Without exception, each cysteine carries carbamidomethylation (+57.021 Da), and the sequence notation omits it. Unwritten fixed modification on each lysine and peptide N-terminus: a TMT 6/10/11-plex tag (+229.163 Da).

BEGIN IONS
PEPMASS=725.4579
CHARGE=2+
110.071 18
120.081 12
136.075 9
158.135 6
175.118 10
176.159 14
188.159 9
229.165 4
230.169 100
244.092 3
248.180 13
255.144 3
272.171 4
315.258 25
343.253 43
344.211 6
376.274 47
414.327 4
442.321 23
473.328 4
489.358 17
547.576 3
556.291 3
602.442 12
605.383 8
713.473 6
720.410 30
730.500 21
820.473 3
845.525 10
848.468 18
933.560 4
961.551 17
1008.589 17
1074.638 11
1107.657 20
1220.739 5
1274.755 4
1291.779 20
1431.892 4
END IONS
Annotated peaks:
- y1 +K, 376.274
- y2 +I, 489.358
- y3 +L, 602.442
- y4 +Q, 730.500
- y5 +D, 845.525
- y6 +Y, 1008.589
- y7 +V, 1107.657
- b1 +I, 343.253
- b2 +V, 442.321
- b3 +Y, 605.383
- b4 +D, 720.410
- b5 +Q, 848.468
- b6 +L, 961.551
- b7 +I, 1074.638
- y4-NH3, 713.473
- a1, 315.258
- a2, 414.327
- a5, 820.473
- a6, 933.560
- internal DQ, 244.092
- imm Y, 136.075
- tag ion, 230.169
Proposed peptide: IVYDQLIK [0.99]
Intensity explained: 76%; Backbone bonds with an ion: 7 of 7; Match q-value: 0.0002; From protein: AAA+ ATPase domain-containing protein (NEMVEDRAFT_v1g245829, A7SK91); Residues: 2221-2228; Protein's organism: Nematostella vectensis; Neutral mass: 1448.901 Da; Order taken from the database: none

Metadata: Derived from Nematostella vectensis. Recorded for this sample: material: decellularized mesoglea (extracellular matrix). The digesting enzyme was trypsin. Mass spectrometer: Q Exactive.